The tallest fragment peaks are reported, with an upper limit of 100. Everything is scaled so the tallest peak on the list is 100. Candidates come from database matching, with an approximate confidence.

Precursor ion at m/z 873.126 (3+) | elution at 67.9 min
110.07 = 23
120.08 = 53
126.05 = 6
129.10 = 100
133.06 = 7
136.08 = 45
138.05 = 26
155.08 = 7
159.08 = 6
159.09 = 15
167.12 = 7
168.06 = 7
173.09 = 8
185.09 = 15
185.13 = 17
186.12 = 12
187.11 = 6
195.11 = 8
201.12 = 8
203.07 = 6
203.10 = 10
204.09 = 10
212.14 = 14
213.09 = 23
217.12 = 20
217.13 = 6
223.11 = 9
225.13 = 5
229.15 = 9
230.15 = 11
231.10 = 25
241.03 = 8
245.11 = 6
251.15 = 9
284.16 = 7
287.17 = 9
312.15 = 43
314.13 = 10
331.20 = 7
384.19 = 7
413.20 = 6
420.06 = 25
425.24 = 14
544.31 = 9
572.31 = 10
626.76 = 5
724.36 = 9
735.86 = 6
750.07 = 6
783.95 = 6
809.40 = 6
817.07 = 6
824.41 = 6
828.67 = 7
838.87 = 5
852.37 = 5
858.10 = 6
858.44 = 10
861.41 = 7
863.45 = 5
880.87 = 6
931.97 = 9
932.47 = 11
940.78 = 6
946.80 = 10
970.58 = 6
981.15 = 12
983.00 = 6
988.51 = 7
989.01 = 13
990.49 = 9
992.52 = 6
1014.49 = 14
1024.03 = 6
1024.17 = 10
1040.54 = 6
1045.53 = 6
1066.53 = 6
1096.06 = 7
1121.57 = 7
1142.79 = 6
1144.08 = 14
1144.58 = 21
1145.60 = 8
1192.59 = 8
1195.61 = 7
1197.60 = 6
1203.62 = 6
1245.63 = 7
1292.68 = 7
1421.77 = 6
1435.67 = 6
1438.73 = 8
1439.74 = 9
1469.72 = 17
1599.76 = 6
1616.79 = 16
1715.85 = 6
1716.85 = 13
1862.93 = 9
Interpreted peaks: H immonium (110.07); F immonium (120.08); b2-H2O (212.14); y2 (223.11); b2 (230.15); internal-GKT (287.17); internal-PDV (312.15); internal-TPD (314.13); b3 (331.20); internal-TPDV (413.20); internal-PDVI (425.24); internal-PDVIF (572.31); y8 (724.36); y16^2+ (858.44); y17^2+ (931.97); y17^2+ iso1 (932.47); y18^2+ (988.51); y18^2+ iso1 (989.01); y10-H2O (990.49); b19-H2O^2+ (1024.03); y21^2+ (1144.08); y21^2+ iso1 (1144.58); y14 (1469.72); y15-NH3 (1599.76); y15 (1616.79); y16 (1715.85); y16 iso1 (1716.85); y17 (1862.93)
Peptide: KTTPDVIFVFGFRTHFGGGKTTGF (probable)
Formula: C124H181N31O32
Explained intensity: 34%
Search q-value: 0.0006
From protein: Small ribosomal subunit protein eS24 (RPS24, P62847)
Position in protein: 49-72
Taxon: Homo sapiens
Precursor neutral mass: 2616.356 Da
Residues whose order the peaks leave open: K1-T2, P4-V6, G11-F16, G17-T22, G23-F24

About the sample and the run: Taxon: Homo sapiens. Sample conditions: material: tumor tissue; clinical group: clear cell renal cell carcinoma; extract: HLA class II peptides (Tü39 and L243 immunoprecipitation). No protease digestion was performed before the peptides were measured. Fragmentation by HCD; spectra measured on LTQ Orbitrap.